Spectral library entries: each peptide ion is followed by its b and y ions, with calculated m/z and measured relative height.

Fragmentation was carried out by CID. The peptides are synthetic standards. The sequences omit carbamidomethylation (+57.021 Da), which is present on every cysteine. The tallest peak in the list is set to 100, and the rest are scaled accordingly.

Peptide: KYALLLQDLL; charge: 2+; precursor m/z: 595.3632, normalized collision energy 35
245.186 7 y2+
292.166 4 b2+
351.731 1 b6++
360.213 9 y3+
363.203 15 b3+
415.760 3 b7++
473.274 49 b8++
476.287 69 b4+
488.271 52 y4+
529.816 67 b9++
589.371 2 b5+
601.356 54 y5+
702.455 100 b6+
714.440 37 y6+
827.524 16 y7+
830.513 46 b7+
898.561 7 y8+
945.540 67 b8+
1058.625 53 b9+
1061.624 2 y9+

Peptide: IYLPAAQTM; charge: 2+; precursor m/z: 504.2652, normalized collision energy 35
150.058 11 y1+
251.106 21 y2+
277.155 42 b2+
379.165 42 y3+
390.239 89 b3+
450.202 26 y4+
487.292 42 b4+
558.329 26 b5+
618.292 100 y6+
629.366 68 b6+
757.424 26 b7+
858.472 21 b8+

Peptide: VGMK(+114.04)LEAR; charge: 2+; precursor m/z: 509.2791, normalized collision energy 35
157.097 1 b2+
175.119 9 y1+
244.645 1 y4++
246.156 54 y2+
288.138 3 b3+
365.714 16 y5++
375.199 34 y3+
386.705 2 b6++
422.223 3 b7++
431.234 100 y6++
459.745 55 y7++
488.283 59 y4+
530.276 23 b4+
643.360 21 b5+
730.421 30 y5+
772.402 40 b6+
843.439 11 b7+
861.461 8 y6+
918.483 10 y7+